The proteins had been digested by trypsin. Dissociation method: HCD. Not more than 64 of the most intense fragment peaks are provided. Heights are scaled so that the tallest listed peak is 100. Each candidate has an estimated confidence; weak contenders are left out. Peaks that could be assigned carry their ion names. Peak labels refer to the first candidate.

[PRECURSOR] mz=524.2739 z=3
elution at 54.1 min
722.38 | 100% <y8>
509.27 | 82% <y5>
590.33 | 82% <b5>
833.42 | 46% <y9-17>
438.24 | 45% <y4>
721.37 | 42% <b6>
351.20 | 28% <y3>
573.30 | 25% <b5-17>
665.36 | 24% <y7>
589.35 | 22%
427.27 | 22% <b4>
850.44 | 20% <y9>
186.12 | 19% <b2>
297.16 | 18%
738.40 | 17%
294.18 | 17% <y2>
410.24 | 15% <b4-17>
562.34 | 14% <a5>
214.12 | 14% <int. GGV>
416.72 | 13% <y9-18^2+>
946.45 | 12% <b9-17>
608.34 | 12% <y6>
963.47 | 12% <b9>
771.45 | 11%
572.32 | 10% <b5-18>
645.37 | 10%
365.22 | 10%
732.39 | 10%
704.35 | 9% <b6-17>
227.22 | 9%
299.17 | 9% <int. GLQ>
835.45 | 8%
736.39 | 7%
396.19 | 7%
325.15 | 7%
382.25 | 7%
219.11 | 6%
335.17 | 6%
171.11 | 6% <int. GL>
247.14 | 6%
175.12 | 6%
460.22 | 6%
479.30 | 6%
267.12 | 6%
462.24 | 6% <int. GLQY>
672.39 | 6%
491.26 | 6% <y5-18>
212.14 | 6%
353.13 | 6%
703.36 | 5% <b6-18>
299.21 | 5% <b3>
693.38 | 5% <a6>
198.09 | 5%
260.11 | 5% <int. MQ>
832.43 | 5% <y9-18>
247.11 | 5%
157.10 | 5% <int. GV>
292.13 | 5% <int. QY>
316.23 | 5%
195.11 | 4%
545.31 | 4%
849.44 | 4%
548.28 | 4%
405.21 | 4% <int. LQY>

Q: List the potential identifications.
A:
1. KGLQYMQGGVASGFK, high, 99%

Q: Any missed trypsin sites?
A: Missed sites: 1, after K1.

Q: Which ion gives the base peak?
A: For m/z 722.38, the assignment is y8: the last 8 residues (GGVASGFK), charge 1+.